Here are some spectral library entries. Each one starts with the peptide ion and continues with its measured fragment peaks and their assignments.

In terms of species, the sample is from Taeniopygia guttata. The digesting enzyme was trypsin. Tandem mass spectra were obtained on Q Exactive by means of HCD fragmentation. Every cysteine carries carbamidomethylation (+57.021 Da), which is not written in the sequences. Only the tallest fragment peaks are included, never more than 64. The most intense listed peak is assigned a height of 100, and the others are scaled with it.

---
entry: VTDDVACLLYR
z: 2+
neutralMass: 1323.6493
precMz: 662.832
masses: [100.076,101.071,102.055,110.072,112.087,115.087,120.081,128.107,129.102,130.086,136.076,143.118,147.113,155.117,158.092,165.572,165.590,171.113,173.128,175.119,183.113,185.165,187.107,199.108,199.180,201.123,204.134,215.139,227.103,227.175,228.135,233.165,234.124,237.124,250.118,262.119,305.159,322.188,332.109,338.182,341.145,402.176,419.205,431.176,436.230,451.266,460.218,464.213,471.189,488.214,505.246,564.349,602.294,626.302,627.293,628.273,644.315,645.300,724.380,795.418,894.487,1009.518,1124.540,1225.594]
heights: [6,8,6,16,10,10,40,20,23,11,16,20,19,6,17,15,8,21,39,100,10,9,8,8,44,29,9,6,18,34,7,7,7,8,7,12,9,12,19,16,37,8,25,20,75,8,17,8,6,19,12,6,12,8,8,16,21,79,23,58,17,18,41,12]
annotation: [null,null,null,null,"Imm-R-NH3",null,null,null,null,null,"Imm-Y",null,null,null,"y1-NH3",null,null,null,"a2","y1","b2-H2O",null,null,null,null,"b2",null,null,null,null,null,null,null,null,null,null,null,null,"int. TDD","y2",null,null,null,"b4",null,"y3",null,null,null,null,null,"y4",null,null,null,null,null,null,"y5","y6","y7","y8","y9","y10"]
Posterior probability: 99%

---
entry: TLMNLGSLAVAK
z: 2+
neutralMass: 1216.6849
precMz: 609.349
masses: [84.045,84.081,86.097,87.056,101.071,102.055,104.053,110.072,120.081,129.102,130.087,133.043,136.076,143.118,147.113,156.077,169.133,173.128,175.119,185.092,185.165,187.144,193.097,197.128,199.181,200.139,201.068,201.124,204.134,213.087,213.159,215.139,217.136,218.150,227.175,228.135,237.123,240.134,243.134,246.091,258.145,311.171,317.218,329.182,342.204,359.175,388.258,428.250,460.221,539.282,588.373,631.370,635.317,645.393,758.478,764.369,831.486,841.385,855.493,872.518,877.447,919.473,976.518,1003.559]
heights: [7,12,63,4,13,3,21,17,23,16,7,3,7,7,15,3,4,3,10,4,4,100,3,3,4,5,3,5,3,3,3,53,3,11,3,4,6,3,14,14,3,3,7,7,3,4,6,4,4,4,4,3,3,27,11,5,5,3,3,16,5,4,6,15]
annotation: [null,"Imm-K-NH3","Imm-L/I","Imm-N",null,null,"Imm-M",null,null,"y1-H2O","y1-NH3",null,null,null,"y1",null,null,null,null,null,null,"a2",null,"b2-H2O",null,"y2-H2O",null,"y2-NH3",null,null,null,"b2",null,"y2",null,"int. NL",null,"int. LGS-H2O",null,"int. MN","int. LGS",null,"y3","int. GSLA",null,"int. LMN","y4","y9-NH3++","b4",null,"y6",null,null,"y7","y8",null,null,null,"y9-NH3","y9",null,null,null,"y10"]
Posterior probability: 99%